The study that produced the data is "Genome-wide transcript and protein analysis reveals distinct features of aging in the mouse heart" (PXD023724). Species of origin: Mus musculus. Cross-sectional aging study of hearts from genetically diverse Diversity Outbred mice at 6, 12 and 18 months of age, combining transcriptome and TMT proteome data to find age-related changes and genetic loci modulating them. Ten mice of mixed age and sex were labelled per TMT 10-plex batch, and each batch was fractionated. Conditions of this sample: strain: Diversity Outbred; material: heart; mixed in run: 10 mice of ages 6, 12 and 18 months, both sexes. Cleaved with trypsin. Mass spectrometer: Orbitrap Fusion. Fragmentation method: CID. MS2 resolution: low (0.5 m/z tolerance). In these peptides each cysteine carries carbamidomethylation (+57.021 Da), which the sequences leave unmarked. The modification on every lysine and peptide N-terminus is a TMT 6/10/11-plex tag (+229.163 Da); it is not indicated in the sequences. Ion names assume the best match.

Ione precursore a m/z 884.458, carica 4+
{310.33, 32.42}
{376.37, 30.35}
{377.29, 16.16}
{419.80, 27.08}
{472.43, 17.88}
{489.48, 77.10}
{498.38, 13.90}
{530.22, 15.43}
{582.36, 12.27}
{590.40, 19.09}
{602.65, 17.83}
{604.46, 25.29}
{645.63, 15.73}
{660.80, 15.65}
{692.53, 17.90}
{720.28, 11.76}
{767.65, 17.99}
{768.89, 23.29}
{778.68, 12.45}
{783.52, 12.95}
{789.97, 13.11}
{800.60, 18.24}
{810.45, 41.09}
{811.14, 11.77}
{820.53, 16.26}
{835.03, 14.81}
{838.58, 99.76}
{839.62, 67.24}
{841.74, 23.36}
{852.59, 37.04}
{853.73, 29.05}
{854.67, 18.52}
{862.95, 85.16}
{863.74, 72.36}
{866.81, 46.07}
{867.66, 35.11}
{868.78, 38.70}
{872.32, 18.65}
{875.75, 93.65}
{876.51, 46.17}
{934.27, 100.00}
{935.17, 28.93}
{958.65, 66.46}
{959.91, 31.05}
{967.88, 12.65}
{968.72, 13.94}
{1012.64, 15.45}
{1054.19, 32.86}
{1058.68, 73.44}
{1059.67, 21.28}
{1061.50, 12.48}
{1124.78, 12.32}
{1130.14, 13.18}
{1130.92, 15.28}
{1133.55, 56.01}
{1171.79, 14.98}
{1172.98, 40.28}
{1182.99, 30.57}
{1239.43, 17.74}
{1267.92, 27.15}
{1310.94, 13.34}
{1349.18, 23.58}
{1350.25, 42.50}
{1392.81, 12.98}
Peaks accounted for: y1 = 376.37, y2 = 489.48, y3 = 604.46, y5 = 838.58, y5²⁺ = 419.80, y8 = 1171.79, y13²⁺ = 835.03, y14³⁺ = 590.40, y16²⁺ = 968.72, y19²⁺ = 1130.14, b13²⁺ = 800.60, b16²⁺ = 934.27, b21²⁺ = 1182.99, b23²⁺ = 1267.92, b24²⁺ = 1349.18, b28³⁺ = 1054.19, y5-H2O = 820.53, y2-NH3 or b7²⁺ = 472.43, b15-H2O²⁺ or y14-H2O²⁺ = 875.75, y7 or b8 = 1058.68, y21²⁺ or b22²⁺ = 1239.43, y5 iso1 = 839.62
Possible identities:
  LGTAEIEDAM(+15.99)ADHPAVPETAVIGYPHDIK (90%)
Mods: oxidation on M10
Elemental formula: C151[13C]8H250N36[15N]2O50S
Explained intensity: 43%
Bonds covered: 10 of 28
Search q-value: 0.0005
Species: Mus musculus
Measured neutral mass: 3533.803 Da